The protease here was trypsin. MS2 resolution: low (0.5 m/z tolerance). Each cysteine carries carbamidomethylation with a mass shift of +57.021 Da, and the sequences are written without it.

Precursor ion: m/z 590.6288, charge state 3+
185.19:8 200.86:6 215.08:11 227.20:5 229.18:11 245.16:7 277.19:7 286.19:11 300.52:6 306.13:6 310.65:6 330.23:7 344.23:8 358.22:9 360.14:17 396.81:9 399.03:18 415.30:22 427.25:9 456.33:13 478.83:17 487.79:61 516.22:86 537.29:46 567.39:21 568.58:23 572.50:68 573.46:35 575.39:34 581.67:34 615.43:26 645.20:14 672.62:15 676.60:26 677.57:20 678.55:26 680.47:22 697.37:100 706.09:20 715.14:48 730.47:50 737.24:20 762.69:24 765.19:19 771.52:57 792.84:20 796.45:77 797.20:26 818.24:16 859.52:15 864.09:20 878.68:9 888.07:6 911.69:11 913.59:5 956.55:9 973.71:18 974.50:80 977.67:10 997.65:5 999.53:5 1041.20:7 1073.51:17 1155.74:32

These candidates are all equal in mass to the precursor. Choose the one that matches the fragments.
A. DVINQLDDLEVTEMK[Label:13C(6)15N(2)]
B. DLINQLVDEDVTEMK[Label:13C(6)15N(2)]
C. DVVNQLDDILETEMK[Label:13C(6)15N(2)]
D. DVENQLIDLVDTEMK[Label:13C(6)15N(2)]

(B)

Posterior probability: 99%
Annotation: 229.18 = b2 | 286.19 = y2 | 399.03 = b7++ | 415.30 = y3 | 456.33 = b4 or b8++ | 478.83 = y8-H2O++ | 487.79 = y8++ | 516.22 = y4 | 537.29 = y9++ | 567.39 = b5-NH3 | 615.43 = y5 | 678.55 = b12++ | 680.47 = b6-NH3 | 697.37 = b6 | 706.09 = y12-H2O++ | 715.14 = y12++ | 730.47 = y6 | 762.69 = y13-H2O++ | 771.52 = y13++ | 796.45 = b7 | 859.52 = y7 | 911.69 = b8 | 974.50 = y8 | 1073.51 = y9 | 1155.74 = b10